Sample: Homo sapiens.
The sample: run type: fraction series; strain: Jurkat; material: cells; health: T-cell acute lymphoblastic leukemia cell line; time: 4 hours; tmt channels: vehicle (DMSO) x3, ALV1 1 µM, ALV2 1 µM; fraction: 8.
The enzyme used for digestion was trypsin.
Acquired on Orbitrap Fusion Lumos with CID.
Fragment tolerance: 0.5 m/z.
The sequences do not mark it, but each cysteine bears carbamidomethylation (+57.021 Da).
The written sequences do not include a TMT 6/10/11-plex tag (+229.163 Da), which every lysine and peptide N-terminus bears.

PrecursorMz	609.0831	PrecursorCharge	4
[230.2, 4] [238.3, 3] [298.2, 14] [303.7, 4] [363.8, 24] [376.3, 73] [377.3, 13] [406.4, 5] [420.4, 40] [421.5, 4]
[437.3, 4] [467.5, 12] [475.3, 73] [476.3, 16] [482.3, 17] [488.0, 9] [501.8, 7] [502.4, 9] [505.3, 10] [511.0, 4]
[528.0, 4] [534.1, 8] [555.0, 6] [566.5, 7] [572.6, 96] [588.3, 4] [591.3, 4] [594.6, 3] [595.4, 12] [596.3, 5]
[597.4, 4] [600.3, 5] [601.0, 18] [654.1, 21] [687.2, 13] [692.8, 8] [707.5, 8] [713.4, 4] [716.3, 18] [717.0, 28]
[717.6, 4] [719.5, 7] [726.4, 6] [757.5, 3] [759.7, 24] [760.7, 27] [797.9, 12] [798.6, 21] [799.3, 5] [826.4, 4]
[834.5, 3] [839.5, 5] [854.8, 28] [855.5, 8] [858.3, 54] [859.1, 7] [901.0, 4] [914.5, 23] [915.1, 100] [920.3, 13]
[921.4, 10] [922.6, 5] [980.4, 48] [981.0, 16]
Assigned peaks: 376.3 = y1; 475.3 = y2; 238.3 = y2++; 303.7 = y3++; 719.5 = y4; 834.5 = y5; 716.3 = y10++; 797.9 = y11++; 854.8 = y12++; 920.3 = y13++; 482.3 = b2; 595.4 = b3; 298.2 = b3++; 726.4 = b4; 363.8 = b4++; 839.5 = b5; 420.4 = b5++; 501.8 = b6++; 467.5 = b9+++; 505.3 = b10+++; 534.1 = b11+++; 858.3 = b12++; 572.6 = b12+++; 914.5 = b13++; 980.4 = b14++; 654.1 = b14+++; 588.3 = y3-H2O; 377.3 = y1 M+1; 476.3 = y2 M+1; 596.3 = b3 M+1
Top candidate: DHLMLYPYHLSDIMVK (99%)
Modifications: only the fixed ones
Calculated monoisotopic mass: 2432.3002 Da
Precursor error: +1.3 ppm
Matched intensity: 63%
Bond coverage: 12 of 15
Taxon: Homo sapiens